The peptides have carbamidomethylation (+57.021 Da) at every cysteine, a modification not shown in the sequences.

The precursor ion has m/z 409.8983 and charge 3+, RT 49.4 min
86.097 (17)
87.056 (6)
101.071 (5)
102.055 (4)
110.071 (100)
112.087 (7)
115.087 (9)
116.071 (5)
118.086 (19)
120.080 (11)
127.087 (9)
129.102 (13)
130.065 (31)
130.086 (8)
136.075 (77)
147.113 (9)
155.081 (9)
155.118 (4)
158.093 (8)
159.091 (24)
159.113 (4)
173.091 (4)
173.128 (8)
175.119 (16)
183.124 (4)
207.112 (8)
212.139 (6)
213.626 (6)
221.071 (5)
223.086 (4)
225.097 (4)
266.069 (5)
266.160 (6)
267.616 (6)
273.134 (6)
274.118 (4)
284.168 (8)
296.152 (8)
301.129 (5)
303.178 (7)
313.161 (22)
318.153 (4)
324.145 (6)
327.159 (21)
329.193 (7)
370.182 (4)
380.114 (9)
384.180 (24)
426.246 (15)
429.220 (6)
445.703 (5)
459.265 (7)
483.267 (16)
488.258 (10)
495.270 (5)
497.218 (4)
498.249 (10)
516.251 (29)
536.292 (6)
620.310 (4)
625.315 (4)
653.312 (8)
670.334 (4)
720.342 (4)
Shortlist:
- RAAGR[Methyl]GWGLGGR (prob. 30%)
Neutral mass: 1226.673 Da
Annotated peaks: y1 = 175.12 | y5 = 459.27 | y11 2+ = 536.29 | y1-NH3 = 158.09 | imm(L/I) = 86.10 | imm(R-NH3) = 112.09 | imm(W) = 159.09

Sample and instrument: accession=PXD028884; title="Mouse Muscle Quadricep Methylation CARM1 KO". Species: Mus musculus. The proteins had been digested by trypsin. The peptide ions were fragmented by HCD; the mass spectrometer was Q Exactive HF.